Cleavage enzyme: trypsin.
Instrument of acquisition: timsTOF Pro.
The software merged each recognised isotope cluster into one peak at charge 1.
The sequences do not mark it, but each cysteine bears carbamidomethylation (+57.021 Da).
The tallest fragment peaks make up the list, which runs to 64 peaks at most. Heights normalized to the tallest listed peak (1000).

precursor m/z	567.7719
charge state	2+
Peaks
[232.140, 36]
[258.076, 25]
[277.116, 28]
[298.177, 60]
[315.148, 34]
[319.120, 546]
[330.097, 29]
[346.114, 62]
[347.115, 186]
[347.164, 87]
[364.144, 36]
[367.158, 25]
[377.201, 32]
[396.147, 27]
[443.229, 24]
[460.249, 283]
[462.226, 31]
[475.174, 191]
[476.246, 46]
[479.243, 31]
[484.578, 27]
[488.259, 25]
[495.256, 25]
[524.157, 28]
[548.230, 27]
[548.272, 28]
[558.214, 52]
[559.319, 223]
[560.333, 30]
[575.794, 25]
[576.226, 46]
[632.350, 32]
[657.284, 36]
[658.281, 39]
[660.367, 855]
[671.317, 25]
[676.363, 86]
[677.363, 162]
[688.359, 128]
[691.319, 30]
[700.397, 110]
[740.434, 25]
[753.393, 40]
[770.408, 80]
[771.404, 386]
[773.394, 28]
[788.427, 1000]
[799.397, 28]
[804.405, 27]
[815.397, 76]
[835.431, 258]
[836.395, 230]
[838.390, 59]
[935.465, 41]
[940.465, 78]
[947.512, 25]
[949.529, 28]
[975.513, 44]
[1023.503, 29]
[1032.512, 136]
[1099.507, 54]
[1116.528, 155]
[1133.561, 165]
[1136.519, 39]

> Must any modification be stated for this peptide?
No, none.

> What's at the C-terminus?
Arginine, symbol R.

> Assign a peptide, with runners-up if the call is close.
CWQTVIDGR (99%)

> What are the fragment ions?
232.140 y2; 319.120 a2; 347.115 b2; 347.164 y3; 443.229 y4-NH3; 460.249 y4; 475.174 b3; 479.243 y8-NH3^2; 548.230 a4; 558.214 b4-H2O; 559.319 y5; 576.226 b4; 657.284 b5-H2O; 660.367 y6; 770.408 y7-H2O; 771.404 y7-NH3; 788.427 y7

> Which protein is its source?
Fibrillin-1 (FBN1, P35555), residues 853 to 861.

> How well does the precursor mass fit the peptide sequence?
Referenced to the computed m/z of 567.7717, the error is +0.4 ppm.

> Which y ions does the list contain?
y2, y3, y4, y5, y6 and y7.